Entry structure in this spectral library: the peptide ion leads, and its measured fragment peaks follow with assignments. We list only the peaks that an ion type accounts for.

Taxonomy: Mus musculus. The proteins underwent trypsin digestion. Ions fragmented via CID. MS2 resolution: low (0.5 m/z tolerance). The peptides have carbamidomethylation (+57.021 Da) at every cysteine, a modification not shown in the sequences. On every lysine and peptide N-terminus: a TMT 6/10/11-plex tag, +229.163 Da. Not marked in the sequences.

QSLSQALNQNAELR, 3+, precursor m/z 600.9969
844.26: 100 [y7] / 479.21: 97 [y8^2 or b7^2] / 595.12: 89 [p-H2O^3] / 422.80: 83 [y7^2] / 692.82: 39 [b11^2] / 813.82: 33 [b13^2] / 757.19: 28 [b12^2] / 827.31: 28 [b6-NH3 or y7-NH3]
957.37: 27 [y8 or b7] / 288.05: 22 [y2] / 514.64: 22 [y9^2] / 488.26: 20 [y4] / 558.21: 19 [b3] / 657.14: 18 [b10^2] / 417.14: 16 [y3] / 845.24: 16 [y7 13C]
536.15: 15 [b8^2] / 773.25: 14 [b5] / 559.12: 8 [b3 13C] / 622.25: 5 [y11^2]
Probability: 0.99

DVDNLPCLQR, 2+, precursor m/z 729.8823
900.22: 100 [y7] / 559.11: 91 [b3] / 786.17: 56 [y6] / 721.05: 52 [p-H2O^2] / 673.11: 51 [y5 or b4] / 1114.54: 21 [y9] / 345.20: 16 [b1] / 656.22: 13 [b4-NH3 or y5-NH3]
1284.60: 12 [b9] / 901.40: 12 [y7 13C] / 758.20: 11 [a5] / 560.15: 10 [b3 13C] / 1043.37: 7 [b7] / 787.21: 7 [y6 13C] / 1156.33: 7 [b8] / 444.19: 5 [b2]
576.09: 3 [y4]
Probability: 0.99